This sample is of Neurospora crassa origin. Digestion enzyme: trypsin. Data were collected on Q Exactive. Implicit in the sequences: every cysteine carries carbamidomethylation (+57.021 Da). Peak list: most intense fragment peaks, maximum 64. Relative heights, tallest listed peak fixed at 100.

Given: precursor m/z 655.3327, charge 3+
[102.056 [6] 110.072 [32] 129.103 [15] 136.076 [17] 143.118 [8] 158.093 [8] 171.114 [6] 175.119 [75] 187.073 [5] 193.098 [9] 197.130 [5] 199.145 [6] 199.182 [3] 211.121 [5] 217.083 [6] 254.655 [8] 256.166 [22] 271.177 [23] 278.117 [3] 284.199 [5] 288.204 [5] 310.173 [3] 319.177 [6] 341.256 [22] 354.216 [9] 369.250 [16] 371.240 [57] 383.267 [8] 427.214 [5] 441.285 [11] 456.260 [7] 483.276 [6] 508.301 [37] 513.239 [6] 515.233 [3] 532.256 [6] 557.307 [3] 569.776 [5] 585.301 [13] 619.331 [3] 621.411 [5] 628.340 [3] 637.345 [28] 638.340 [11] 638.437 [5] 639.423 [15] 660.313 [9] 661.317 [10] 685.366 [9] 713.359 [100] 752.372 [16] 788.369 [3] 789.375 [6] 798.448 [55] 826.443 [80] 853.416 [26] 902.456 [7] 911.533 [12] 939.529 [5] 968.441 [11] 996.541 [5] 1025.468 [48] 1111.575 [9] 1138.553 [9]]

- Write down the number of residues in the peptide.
  Peptide length = 18 residues.

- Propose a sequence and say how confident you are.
  ARVEEAGLLGDTDEHPVR
Assignment confidence: 99%

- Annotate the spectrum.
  {"E immonium": 102.056, "H immonium": 110.072, "int GL-CO": 143.118, "y1-NH3": 158.093, "int GL": 171.114, "y1": 175.119, "int PV": 197.130, "b2-NH3": 211.121, "int DT": 217.083, "y4^2": 254.655, "int GLL": 284.199, "y5-H2O^2": 310.173, "y5^2": 319.177, "y3-NH3": 354.216, "y3": 371.240, "y7^2": 427.214, "b4": 456.260, "y4": 508.301, "y9^2": 513.239, "a5": 557.307, "y10^2": 569.776, "b5": 585.301, "y5-H2O": 619.331, "y5": 637.345, "a7": 685.366, "b7": 713.359, "y6": 752.372, "b15-H2O^2": 788.369, "a8": 798.448, "b8": 826.443, "y7": 853.416, "a9": 911.533, "b9": 939.529, "y8": 968.441, "b10": 996.541, "y9": 1025.468, "b11": 1111.575, "y10": 1138.553}

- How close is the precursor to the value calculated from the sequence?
  The calculated value is m/z 655.3326, and the resulting error is +0.2 ppm.